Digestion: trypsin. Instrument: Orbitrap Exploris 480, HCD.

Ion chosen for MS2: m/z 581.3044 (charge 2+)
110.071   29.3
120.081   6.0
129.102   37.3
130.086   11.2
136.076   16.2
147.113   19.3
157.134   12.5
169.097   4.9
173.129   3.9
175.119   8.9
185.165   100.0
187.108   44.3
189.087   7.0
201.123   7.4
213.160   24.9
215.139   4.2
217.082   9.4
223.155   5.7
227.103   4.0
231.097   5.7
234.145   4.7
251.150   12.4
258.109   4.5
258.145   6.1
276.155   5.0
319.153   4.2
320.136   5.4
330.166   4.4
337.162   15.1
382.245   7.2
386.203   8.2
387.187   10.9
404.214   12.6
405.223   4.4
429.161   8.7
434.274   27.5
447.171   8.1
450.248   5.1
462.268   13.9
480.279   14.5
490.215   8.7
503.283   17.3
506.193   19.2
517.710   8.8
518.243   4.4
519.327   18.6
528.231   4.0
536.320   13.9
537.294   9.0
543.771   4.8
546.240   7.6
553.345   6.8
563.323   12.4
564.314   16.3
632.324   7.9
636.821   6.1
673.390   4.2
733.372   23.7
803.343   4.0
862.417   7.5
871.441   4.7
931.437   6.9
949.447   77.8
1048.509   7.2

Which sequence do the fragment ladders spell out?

Since the precursor at m/z 581.3044 has charge 2+, its neutral mass is 1160.594 Da.

For the y series, read from the C-terminus and start from water plus a proton (19.018):
y1 147.113: +128.095 = K
y2 276.155: +129.042 = E
y3 404.214: +128.059 = Q
y4 503.283: +99.069 = V
y5 632.324: +129.041 = E
y6 733.372: +101.048 = T
y7 862.417: +129.045 = E
y8 949.447: +87.030 = S
y9 1048.509: +99.062 = V
The last y ion falls 113.09 short of MH+, which corresponds to L/I

It matches LVSETEVQEK, which is 1160.592 Da by calculation. The mass differences alone cannot distinguish L from I.

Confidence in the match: very high, 99%
Peak assignments: 147.11 y1, 276.16 y2, 404.21 y3, 503.28 y4, 632.32 y5, 733.37 y6, 862.42 y7, 949.45 y8, 1048.51 y9, 213.16 b2, 129.10 y1-H2O, 130.09 y1-NH3, 258.15 y2-H2O, 386.20 y3-H2O, 387.19 y3-NH3, 931.44 y8-H2O, 185.17 a2, 169.10 VS-H2O internal, 187.11 VS internal, 189.09 SE-CO internal, 217.08 SE internal, 231.10 ET internal, 258.11 QE internal, 330.17 TEV internal, 447.17 SETE internal